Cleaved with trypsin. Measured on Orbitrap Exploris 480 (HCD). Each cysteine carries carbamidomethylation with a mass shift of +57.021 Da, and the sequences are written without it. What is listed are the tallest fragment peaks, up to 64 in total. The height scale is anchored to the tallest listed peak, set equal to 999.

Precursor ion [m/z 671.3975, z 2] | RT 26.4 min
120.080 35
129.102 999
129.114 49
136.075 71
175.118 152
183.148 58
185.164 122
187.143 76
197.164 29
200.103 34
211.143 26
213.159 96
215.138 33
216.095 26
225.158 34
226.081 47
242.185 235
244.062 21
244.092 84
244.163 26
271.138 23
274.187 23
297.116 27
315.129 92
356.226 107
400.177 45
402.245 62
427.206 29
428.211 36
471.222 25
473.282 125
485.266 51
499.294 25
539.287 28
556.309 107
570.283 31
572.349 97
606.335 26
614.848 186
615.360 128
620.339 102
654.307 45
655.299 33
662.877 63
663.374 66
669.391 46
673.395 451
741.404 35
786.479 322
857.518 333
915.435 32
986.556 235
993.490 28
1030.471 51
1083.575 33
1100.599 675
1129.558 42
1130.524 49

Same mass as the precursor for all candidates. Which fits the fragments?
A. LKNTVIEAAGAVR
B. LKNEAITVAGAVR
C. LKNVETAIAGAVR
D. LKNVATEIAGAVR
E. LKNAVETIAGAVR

It is B, LKNEAITVAGAVR. The b and y ions that match come to 10 for A, 16 for B, 10 for C, 10 for D and 10 for E.

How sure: 99%
Fragment matches: immonium R 129.114; y1 175.118; int. IT-CO 187.143; int. AGA 200.103; int. IT 215.138; int. NE-CO 216.095; b2-NH3 225.158; int. NE-H2O 226.081; b2 242.185; int. NE 244.092; y2 274.187; int. NEA-H2O 297.116; int. NEA 315.129; b3 356.226; y4 402.245; int. NEAI 428.211; y5 473.282; b4 485.266; b5-NH3 539.287; b5 556.309; y6 572.349; y12-NH3 2+ 606.335; y12 2+ 614.848; prec-NH3 2+ 662.877; prec-NH3 2+ isotope 663.374; b6 669.391; y7 673.395; y8 786.479; y9 857.518; y10 986.556; y11-NH3 1083.575; y11 1100.599